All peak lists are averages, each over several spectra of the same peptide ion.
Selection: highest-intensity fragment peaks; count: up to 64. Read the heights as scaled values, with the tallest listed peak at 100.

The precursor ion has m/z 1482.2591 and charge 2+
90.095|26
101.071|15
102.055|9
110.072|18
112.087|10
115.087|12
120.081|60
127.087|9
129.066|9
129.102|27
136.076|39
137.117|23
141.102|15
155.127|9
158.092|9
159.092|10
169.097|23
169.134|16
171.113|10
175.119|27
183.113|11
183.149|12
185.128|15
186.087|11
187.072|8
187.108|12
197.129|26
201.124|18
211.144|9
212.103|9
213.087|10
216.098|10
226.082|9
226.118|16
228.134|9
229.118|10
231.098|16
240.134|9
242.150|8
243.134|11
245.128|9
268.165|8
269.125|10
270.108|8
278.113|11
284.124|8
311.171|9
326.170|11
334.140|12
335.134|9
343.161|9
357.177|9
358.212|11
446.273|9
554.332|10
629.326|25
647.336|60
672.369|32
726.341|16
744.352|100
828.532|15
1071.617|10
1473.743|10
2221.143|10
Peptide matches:
- ELTERNGFAGYPVVTEENELVGIITGR, 0.90
Mods: none; Molecular formula: C130H207N35O44; Theoretical neutral mass: 2962.5036 Da; Share of listed intensity explained: 27%; Source protein: Inosine-5'-monophosphate dehydrogenase (guaB, P0ADG7); Protein's organism: Escherichia coli; Order taken from the database: E1-L2, T3-R5, G7-E17, N18-E19, L20-I23, I24-G26
Matched peaks:
90.095|26 unknown
101.071|15 unknown
102.055|9 a1
110.072|18 unknown
112.087|10 immonium R-NH3
115.087|12 unknown
120.081|60 immonium F
127.087|9 unknown
129.066|9 unknown
129.102|27 unknown
136.076|39 immonium Y
137.117|23 unknown
141.102|15 unknown
155.127|9 unknown
158.092|9 y1-NH3
159.092|10 unknown
169.097|23 unknown
169.134|16 unknown
171.113|10 unknown
175.119|27 y1
183.113|11 unknown
183.149|12 unknown
185.128|15 unknown
186.087|11 unknown
187.072|8 unknown
187.108|12 unknown
197.129|26 unknown
201.124|18 unknown
211.144|9 unknown
212.103|9 unknown
213.087|10 unknown
216.098|10 unknown
226.082|9 unknown
226.118|16 unknown
228.134|9 unknown
229.118|10 unknown
231.098|16 unknown
240.134|9 unknown
242.150|8 unknown
243.134|11 b2
245.128|9 unknown
268.165|8 unknown
269.125|10 unknown
270.108|8 unknown
278.113|11 unknown
284.124|8 unknown
311.171|9 unknown
326.170|11 b3-H2O
334.140|12 unknown
335.134|9 unknown
343.161|9 unknown
357.177|9 int(NEL)
358.212|11 unknown
446.273|9 y4
554.332|10 unknown
629.326|25 b5
647.336|60 unknown
672.369|32 unknown
726.341|16 b6-NH3
744.352|100 unknown
828.532|15 y8
1071.617|10 y10
1473.743|10 precursor-NH3²⁺
2221.143|10 y21

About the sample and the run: Taxon: Escherichia coli. Fragmentation by HCD.